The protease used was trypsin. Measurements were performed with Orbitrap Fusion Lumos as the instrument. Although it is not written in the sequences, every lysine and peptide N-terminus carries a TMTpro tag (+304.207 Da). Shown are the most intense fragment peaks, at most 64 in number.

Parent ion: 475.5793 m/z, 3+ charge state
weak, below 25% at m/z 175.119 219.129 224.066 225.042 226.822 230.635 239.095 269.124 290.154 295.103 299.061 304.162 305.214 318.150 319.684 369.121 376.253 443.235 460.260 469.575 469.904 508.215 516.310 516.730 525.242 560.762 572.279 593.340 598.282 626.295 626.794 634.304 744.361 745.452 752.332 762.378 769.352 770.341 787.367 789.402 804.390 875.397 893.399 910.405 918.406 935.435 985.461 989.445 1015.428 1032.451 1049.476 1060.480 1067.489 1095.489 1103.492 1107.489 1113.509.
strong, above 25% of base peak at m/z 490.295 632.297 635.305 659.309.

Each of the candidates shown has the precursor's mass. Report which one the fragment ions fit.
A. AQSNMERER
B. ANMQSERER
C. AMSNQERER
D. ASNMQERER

B: ANMQSERER. Compare the matched b and y ions: 7 for A, 10 for B, 7 for C and 7 for D.

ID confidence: 0.99
Fragment ions: 175.12 y1, 304.16 y2, 460.26 y3, 230.64 y3²⁺, 804.39 y6, 935.44 y7, 1049.48 y8, 525.24 y8²⁺, 376.25 b1, 490.30 b2, 443.24 y3-NH3, 572.28 y4-NH3, 659.31 y5-NH3, 787.37 y6-NH3, 918.41 y7-NH3, 1032.45 y8-NH3, 516.73 y8-NH3²⁺, 593.34 a3, 469.58 parent-H2O³⁺, 469.90 parent-NH3³⁺, 305.21 tag ion